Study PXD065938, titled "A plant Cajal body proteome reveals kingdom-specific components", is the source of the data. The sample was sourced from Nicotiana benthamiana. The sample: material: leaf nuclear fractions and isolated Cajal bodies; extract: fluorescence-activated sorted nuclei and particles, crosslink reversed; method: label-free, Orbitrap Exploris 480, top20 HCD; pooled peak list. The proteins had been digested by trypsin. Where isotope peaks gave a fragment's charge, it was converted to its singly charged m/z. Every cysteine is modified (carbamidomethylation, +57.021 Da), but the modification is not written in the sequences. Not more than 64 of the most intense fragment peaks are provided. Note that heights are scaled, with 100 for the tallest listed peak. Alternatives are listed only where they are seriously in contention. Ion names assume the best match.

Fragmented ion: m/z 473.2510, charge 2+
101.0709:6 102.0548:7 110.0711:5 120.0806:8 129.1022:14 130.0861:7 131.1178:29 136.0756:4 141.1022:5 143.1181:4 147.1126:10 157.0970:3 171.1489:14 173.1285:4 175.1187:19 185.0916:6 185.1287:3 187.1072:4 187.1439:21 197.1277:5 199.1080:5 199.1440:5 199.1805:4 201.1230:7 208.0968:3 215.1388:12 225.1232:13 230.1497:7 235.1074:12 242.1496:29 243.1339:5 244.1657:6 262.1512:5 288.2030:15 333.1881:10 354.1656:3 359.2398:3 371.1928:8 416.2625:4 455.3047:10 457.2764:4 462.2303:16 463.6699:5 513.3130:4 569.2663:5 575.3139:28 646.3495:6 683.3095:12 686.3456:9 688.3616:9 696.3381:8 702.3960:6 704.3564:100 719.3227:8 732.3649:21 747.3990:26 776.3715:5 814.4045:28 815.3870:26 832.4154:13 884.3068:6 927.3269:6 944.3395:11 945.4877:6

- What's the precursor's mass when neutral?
  (m/z − 1.00728) × 2 = 944.487 Da.

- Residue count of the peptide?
  A total of 8 residues.

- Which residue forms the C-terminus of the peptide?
  Arginine, i.e. R.

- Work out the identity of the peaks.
  101.0709 [immonium Q]; 102.0548 [immonium E]; 175.1187 [y1]; 215.1388 [internal-EL-CO]; 225.1232 [b2-NH3]; 242.1496 [b2]; 243.1339 [internal-EL]; 262.1512 [y2]; 333.1881 [y3]; 354.1656 [b3-NH3]; 371.1928 [b3]; 462.2303 [y4]; 575.3139 [y5]; 686.3456 [y6-H2O]; 704.3564 [y6]; 814.4045 [y7-H2O]; 815.3870 [y7-NH3]; 832.4154 [y7]

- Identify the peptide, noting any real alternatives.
  LQELEASR
How sure: probable, 90%

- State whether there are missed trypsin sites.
  No, none.